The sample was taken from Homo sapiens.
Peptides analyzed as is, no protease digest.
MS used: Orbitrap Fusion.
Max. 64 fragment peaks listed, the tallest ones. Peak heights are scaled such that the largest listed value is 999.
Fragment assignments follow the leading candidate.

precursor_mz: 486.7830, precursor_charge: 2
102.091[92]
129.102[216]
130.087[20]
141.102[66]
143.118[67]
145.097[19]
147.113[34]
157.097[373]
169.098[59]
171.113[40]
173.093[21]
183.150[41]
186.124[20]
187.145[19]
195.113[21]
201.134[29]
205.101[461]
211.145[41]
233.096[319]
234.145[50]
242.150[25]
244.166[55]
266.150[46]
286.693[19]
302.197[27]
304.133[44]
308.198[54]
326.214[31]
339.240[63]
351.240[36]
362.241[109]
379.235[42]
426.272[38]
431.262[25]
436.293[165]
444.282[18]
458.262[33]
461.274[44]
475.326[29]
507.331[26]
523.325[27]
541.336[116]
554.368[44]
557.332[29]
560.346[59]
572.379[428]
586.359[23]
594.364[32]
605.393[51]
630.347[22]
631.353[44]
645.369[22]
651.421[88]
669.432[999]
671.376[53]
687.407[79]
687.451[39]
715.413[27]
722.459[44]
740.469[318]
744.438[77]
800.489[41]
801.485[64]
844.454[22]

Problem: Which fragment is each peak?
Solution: 147.113 is y1 +K | 234.145 is y2 +S | 362.241 is y3 +K | 475.326 is y4 +I | 572.379 is y5 +P | 286.693 is y5²⁺ | 669.432 is y6 +P | 740.469 is y7 +A | 233.096 is b2 +TM | 304.133 is b3 +A | 129.102 is y1-H2O | 130.087 is y1-NH3 | 554.368 is y5-H2O | 651.421 is y6-H2O | 326.214 is y6-H2O²⁺ | 722.459 is y7-H2O | 205.101 is a2 | 141.102 is int. AP-CO | 169.098 is int. AP | 183.150 is int. PI-CO | 195.113 is int. PP | 211.145 is int. PI | 266.150 is int. APP | 308.198 is int. PPI | 339.240 is int. PIK | 379.235 is int. APPI | 426.272 is int. PIKS | 436.293 is int. PPIK | 523.325 is int. PPIKS

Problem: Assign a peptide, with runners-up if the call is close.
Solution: TMAPPIKSK (0.99)

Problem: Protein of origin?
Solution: Ras and Rab interactor 2 (RIN2, Q8WYP3), residues 472 to 480.